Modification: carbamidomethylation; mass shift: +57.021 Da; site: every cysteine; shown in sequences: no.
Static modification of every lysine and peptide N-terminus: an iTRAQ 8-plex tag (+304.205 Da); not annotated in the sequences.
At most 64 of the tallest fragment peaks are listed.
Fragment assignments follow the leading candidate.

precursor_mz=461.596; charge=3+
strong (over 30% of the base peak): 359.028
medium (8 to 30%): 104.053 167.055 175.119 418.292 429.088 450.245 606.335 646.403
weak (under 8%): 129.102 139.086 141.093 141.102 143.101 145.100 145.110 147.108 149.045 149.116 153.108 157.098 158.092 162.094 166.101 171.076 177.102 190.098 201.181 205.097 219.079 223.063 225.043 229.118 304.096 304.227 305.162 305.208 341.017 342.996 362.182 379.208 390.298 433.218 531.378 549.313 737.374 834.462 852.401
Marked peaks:
y1: 175.119
y3: 379.208
y4: 450.245
y5: 549.313
y6: 606.335
y7: 737.374
y8: 852.401
b1: 418.292
b2: 531.378
b3: 646.403
b5: 834.462
y1-NH3: 158.092
y2-NH3: 305.162
y3-NH3: 362.182
y4-NH3: 433.218
a1: 390.298
internal-DMG: 304.096
immonium M: 104.053
Peptide candidates:
1) LIDMGVAGFR (near certain, 99%)
Modifications: only the fixed ones; Molecular formula: C55[13C]7H103N16[15N]O16S; Calculated mass: 1381.7695 Da; Backbone bonds with an ion: 8 of 9; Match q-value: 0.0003; Observed mass: 1381.766 Da; Residues whose order the peaks leave open: G8-F9

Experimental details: Digestion was done with trypsin. Instrument: Q Exactive.